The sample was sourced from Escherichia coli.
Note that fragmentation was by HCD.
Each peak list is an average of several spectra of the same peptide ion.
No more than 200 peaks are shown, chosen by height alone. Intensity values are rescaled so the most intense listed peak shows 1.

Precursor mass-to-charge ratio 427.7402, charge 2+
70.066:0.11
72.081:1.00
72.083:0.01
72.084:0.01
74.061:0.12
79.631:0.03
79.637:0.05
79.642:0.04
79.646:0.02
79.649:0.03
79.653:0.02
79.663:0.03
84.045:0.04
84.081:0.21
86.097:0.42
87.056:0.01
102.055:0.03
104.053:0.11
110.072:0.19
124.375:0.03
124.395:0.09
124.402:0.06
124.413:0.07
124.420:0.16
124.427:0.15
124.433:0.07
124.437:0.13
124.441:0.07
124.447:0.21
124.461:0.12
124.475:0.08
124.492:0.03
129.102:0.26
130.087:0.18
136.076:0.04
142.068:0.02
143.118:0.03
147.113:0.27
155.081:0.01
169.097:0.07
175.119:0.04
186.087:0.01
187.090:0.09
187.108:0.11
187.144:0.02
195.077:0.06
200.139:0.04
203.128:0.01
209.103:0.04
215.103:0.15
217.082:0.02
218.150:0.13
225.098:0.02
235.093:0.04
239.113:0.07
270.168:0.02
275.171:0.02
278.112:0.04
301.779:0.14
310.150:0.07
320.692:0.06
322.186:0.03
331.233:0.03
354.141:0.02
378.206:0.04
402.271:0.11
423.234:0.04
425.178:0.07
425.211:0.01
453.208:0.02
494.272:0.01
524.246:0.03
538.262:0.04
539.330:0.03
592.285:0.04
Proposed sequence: VDTHAIAK
Match probability: 99%
Matched intensity: 59% | Cleavages seen: 7 of 7 | From protein: Glutamate synthase [NADPH] large chain (gltB, P09831) | Protein positions: 686-693 | Residues the ladder does not order: none
Marked peaks: V immonium 72.08, T immonium 74.06, K-NH3 immonium 84.08, L/I immonium 86.10, H immonium 110.07, y1-H2O 129.10, y1-NH3 130.09, y1 147.11, a2 187.11, y2-H2O 200.14, int HA 209.10, b2 215.10, int DT 217.08, y2 218.15, int TH 239.11, y5(2+) 270.17, int THA 310.15, y6(2+) 320.69, int HAI 322.19, y3 331.23, int DTH 354.14, y7(2+) 378.21, y4 402.27, int THAI 423.23, int DTHA 425.18, a4 425.21, b4 453.21, b5 524.25, y5 539.33